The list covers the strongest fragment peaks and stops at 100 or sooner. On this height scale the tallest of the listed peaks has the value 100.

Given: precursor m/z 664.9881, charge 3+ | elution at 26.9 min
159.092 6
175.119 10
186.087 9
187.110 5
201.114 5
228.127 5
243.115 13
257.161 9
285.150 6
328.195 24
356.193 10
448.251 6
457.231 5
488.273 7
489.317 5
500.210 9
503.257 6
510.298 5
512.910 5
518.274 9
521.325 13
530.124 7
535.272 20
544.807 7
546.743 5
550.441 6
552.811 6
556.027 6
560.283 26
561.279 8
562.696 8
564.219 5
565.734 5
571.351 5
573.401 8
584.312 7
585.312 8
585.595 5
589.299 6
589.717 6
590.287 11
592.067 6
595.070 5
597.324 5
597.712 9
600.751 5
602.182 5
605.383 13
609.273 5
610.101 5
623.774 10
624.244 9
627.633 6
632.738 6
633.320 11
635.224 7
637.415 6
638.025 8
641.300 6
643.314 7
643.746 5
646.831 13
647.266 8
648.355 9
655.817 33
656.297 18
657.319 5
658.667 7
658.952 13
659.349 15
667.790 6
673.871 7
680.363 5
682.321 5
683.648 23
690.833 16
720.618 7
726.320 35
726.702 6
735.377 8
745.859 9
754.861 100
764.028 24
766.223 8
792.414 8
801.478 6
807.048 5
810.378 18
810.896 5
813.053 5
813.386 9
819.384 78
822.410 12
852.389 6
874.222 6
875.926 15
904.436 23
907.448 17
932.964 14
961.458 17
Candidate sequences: {"AGGGLEGADTEKDGSLSSSVR": "99%"}
Precursor mass error: +1.4 ppm; Matched intensity: 36%; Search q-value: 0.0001; From protein: AP2 domain transcription factor AP2XI-2 (AP2XI2, A0A125YJB8); Location: 1938-1958; Precursor neutral mass: 1991.942 Da; Order taken from the database: G7-A8, T10-E11, G14-S17, S18-V20
Ions assigned: y_1 (175.119), y_4 (448.251), y_8 (792.414), y_9 (907.448), y_10^2 (518.274), y_12^2 (633.320), y_13^2 (690.833), y_15^2 (754.861), y_16^2 (819.384), y_17^2 (875.926), y_18^2 (904.436), y_20^2 (961.458), b_3 (186.087), b_5 (356.193), y_2-NH3 (257.161), y_13-NH3^2 (682.321), y_15-H2O^2 (745.859), y_16-H2O^2 (810.378), a_5 (328.195)

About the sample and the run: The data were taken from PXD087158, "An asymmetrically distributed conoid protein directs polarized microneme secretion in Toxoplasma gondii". The sample is from Toxoplasma gondii ME49. Conditions of this sample: extract: streptavidin enrichment of biotinylated proteins, in-gel tryptic digest. Digested with trypsin.